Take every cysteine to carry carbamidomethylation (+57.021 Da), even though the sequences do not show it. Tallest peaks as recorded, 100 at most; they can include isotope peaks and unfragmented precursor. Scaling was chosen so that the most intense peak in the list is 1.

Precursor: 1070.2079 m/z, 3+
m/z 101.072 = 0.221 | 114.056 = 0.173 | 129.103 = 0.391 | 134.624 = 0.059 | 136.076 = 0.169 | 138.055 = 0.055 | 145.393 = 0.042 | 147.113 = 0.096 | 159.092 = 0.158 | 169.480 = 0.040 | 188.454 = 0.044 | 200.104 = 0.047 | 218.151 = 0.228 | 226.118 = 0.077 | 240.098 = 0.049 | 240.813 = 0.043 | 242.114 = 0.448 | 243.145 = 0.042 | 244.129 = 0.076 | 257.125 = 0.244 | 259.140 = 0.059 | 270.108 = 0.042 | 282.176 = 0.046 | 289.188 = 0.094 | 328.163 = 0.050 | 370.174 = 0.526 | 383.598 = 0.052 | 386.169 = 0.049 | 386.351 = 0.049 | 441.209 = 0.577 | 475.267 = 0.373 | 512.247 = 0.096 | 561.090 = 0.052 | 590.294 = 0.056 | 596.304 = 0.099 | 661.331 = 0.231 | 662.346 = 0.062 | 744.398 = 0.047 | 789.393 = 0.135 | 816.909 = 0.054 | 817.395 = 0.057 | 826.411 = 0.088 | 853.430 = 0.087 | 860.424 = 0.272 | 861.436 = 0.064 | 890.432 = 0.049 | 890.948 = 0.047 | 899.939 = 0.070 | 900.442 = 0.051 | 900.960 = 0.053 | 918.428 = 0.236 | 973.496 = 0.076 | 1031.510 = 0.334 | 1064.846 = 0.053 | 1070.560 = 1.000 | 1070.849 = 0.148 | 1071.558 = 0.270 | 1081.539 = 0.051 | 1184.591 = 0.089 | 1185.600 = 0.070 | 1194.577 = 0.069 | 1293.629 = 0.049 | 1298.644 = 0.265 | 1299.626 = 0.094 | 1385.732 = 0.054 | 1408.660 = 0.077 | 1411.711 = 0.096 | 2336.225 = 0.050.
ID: [Acetyl]-AQQAADKYLYVDKNFINNPLAQADWAAK (99%)
Mods: acetylation on the N-terminus
Chemical formula: C146H218N38O44
Precursor mass error: +0.9 ppm
Share of listed intensity explained: 70%
Backbone bonds with an ion: 22 of 27
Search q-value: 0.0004
From protein: Myosin-9 (MYH9, P35579)
Residues: 2-29
Peak annotations:
* 147.113 = y1
* 218.151 = y2
* 289.188 = y3
* 475.267 = y4
* 590.294 = y5
* 661.331 = y6
* 789.393 = y7
* 860.424 = y8
* 973.496 = y9
* 1184.591 = y11
* 1298.644 = y12
* 1411.711 = y13
* 900.960 = y16++
* 114.056 = b1
* 242.114 = b2
* 370.174 = b3
* 441.209 = b4
* 512.247 = b5
* 918.428 = b8
* 1031.510 = b9
* 1194.577 = b10
* 1293.629 = b11
* 1408.660 = b12
* 129.103 = y1-H2O
* 816.909 = b14-H2O++
* 817.395 = b14-NH3++
* 890.432 = b15-H2O++
* 890.948 = b15-NH3++
* 200.104 = int QA
* 243.145 = int KN
* 244.129 = int DK
* 257.125 = int QQ
* 328.163 = int QQA
* 386.169 = int QAAD
* 596.304 = int PLAQAD
* 101.072 = Q immonium
* 136.076 = Y immonium
* 159.092 = W immonium
* 861.436 = y8 M+1
* 1185.600 = y11 M+1

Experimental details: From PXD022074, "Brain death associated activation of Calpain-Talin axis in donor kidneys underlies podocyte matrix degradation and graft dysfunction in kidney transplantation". The specimen is from Homo sapiens. Sample details: run type: fraction series; material: kidney cortex biopsy, pooled; fraction: gel slice 01. The digestion used trypsin. The instrument in this experiment was Q Exactive HF.